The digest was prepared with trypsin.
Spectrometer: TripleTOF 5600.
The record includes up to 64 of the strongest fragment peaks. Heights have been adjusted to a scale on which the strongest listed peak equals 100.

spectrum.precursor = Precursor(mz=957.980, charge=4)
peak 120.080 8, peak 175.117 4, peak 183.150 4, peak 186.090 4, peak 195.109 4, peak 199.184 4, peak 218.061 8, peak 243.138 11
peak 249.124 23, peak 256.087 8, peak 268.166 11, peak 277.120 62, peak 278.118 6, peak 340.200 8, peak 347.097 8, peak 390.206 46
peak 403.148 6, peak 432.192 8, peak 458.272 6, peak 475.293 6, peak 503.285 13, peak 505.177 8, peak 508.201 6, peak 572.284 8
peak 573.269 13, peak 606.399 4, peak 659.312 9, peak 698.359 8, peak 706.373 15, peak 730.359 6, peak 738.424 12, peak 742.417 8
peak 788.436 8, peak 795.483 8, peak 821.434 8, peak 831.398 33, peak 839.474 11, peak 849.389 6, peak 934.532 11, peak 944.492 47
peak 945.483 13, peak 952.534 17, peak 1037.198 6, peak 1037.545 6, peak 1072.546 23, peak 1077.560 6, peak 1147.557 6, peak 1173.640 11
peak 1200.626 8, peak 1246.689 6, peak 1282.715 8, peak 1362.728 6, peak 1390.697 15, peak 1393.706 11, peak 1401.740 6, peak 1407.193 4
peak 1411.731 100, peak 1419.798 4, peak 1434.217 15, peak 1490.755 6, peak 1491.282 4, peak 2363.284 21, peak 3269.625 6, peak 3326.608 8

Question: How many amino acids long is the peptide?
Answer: The peptide has 34 residues.

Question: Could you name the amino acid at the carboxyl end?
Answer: It is arginine (R).

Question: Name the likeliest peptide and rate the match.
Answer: FELLGC[Carbamidomethyl]ELSGC[Carbamidomethyl]AEPLGLKDNTIPNKQITASSFYR 99%

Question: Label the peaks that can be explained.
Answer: 120.080 = F immonium, 175.117 = y(1), 218.061 = int. GC[Carbamidomethyl], 249.124 = a(2), 268.166 = int. PLG, 277.120 = b(2), 340.200 = int. PNK, 390.206 = b(3), 475.293 = a(4), 503.285 = b(4), 572.284 = y(4), 659.312 = y(5), 706.373 = y(12)²⁺, 730.359 = y(6), 788.436 = y(21)³⁺, 831.398 = y(7), 849.389 = b(7), 944.492 = y(8), 1037.198 = y(28)³⁺, 1072.546 = y(9), 1173.640 = y(21)-NH3²⁺, 1200.626 = y(10), 1390.697 = y(25)²⁺, 1393.706 = y(12)-H2O, 1411.731 = y(12), 1434.217 = y(26)²⁺, 1490.755 = y(27)²⁺, 2363.284 = y(21), 3269.625 = y(29), 3326.608 = y(30)

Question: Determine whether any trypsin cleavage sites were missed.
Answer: The number of missed sites is 2: after K18 and K25.

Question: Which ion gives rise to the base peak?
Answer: m/z 1411.731: y(12), the last 12 residues (PNKQITASSFYR), charge 1+.

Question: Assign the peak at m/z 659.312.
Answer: Peak m/z 659.312 -> y(5): the last 5 residues (SSFYR), charge 1+.